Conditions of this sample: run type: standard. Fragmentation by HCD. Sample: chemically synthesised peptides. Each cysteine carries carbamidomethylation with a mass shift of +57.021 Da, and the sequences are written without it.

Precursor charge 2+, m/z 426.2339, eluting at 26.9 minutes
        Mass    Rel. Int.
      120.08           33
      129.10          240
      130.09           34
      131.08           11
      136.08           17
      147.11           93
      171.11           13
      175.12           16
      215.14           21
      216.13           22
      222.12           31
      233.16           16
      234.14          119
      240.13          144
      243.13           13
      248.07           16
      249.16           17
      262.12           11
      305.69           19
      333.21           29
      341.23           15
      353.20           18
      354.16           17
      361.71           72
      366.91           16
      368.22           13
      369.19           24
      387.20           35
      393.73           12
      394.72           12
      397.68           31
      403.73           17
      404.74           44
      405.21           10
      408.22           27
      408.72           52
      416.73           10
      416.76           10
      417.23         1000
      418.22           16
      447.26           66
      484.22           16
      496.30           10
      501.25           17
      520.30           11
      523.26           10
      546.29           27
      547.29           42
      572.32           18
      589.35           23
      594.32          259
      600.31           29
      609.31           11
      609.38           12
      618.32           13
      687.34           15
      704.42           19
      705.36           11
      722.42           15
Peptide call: EKFNVSK
Confidence: 0.99
Alternatives: -
Modified residues: none
Formula: C38H62N10O12
Monoisotopic mass: 850.4549 Da
Error: -1.9 ppm
Neutral mass: 850.453 Da
Ions assigned: p-H2O²⁺ = 417.23, y5 = 594.32, y1-H2O = 129.10, b2-H2O = 240.13, y2 = 234.14, y1 = 147.11, y6²⁺ = 361.71, y4 = 447.26, b3-H2O = 387.20, y1-NH3 = 130.09, imm(F) = 120.08, b5-H2O = 600.31, y3 = 333.21, y2-H2O = 216.13, y6-NH3²⁺ = 353.20, b4-H2O = 501.25, y6 = 722.42, b6-H2O = 687.34, b5 = 618.32, b6 = 705.36, int FN = 262.12, b3 = 405.21